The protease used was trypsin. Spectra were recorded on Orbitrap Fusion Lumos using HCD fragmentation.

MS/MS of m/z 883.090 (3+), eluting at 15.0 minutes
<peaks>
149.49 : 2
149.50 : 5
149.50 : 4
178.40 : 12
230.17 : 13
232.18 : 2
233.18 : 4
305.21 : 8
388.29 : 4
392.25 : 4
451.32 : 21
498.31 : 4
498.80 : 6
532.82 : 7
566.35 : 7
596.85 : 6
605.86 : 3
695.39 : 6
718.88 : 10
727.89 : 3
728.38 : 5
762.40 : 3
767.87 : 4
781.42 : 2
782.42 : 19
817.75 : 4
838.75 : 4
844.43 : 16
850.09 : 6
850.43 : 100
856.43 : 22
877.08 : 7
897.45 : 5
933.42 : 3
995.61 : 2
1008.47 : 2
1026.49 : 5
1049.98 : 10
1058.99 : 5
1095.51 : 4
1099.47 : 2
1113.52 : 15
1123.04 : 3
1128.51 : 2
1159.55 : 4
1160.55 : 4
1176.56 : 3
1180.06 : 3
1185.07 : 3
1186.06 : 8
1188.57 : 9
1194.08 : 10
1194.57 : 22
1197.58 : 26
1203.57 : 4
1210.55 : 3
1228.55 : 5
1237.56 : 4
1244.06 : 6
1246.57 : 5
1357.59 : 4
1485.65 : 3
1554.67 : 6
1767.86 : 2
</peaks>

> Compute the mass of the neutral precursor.
First m/z − 1.00728, then × 3: 2646.248 Da.

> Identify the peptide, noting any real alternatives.
[+304.2071]-SGK[+304.2071]NS[+79.9663]QEDSEDSEDK[+304.2071]
Chance of being right: 99%

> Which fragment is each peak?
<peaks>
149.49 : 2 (?)
149.50 : 5 (?)
149.50 : 4 (?)
178.40 : 12 (?)
230.17 : 13 (?)
232.18 : 2 (?)
233.18 : 4 (?)
305.21 : 8 (intact tag)
388.29 : 4 (?)
392.25 : 4 (b(1)+)
451.32 : 21 (y(1)+)
498.31 : 4 (b(4)++)
498.80 : 6 (?)
532.82 : 7 (b(5)-H3PO4++)
566.35 : 7 (y(2)+)
596.85 : 6 (b(6)-H3PO4++)
605.86 : 3 (?)
695.39 : 6 (y(3)+)
718.88 : 10 (b(8)-H3PO4++)
727.89 : 3 (?)
728.38 : 5 (?)
762.40 : 3 (b(9)-H3PO4++)
767.87 : 4 (b(8)++)
781.42 : 2 (?)
782.42 : 19 (y(4)+)
817.75 : 4 (?)
838.75 : 4 (?)
844.43 : 16 (?)
850.09 : 6 (?)
850.43 : 100 (precursor-H3PO4+++)
856.43 : 22 (?)
877.08 : 7 (precursor-H2O+++)
897.45 : 5 (y(5)+)
933.42 : 3 (b(11)++)
995.61 : 2 (b(4)+)
1008.47 : 2 (y(6)-H2O+)
1026.49 : 5 (y(6)+)
1049.98 : 10 (b(14)-H3PO4++)
1058.99 : 5 (?)
1095.51 : 4 (y(7)-H2O+)
1099.47 : 2 (?)
1113.52 : 15 (y(7)+)
1123.04 : 3 (?)
1128.51 : 2 (y(14)++)
1159.55 : 4 (?)
1160.55 : 4 (?)
1176.56 : 3 (?)
1180.06 : 3 (?)
1185.07 : 3 (?)
1186.06 : 8 (?)
1188.57 : 9 (?)
1194.08 : 10 (?)
1194.57 : 22 (?)
1197.58 : 26 (?)
1203.57 : 4 (?)
1210.55 : 3 (?)
1228.55 : 5 (y(8)+)
1237.56 : 4 (?)
1244.06 : 6 (?)
1246.57 : 5 (?)
1357.59 : 4 (y(9)+)
1485.65 : 3 (y(10)+)
1554.67 : 6 (y(11)-H3PO4+)
1767.86 : 2 (b(11)-H3PO4+)
</peaks>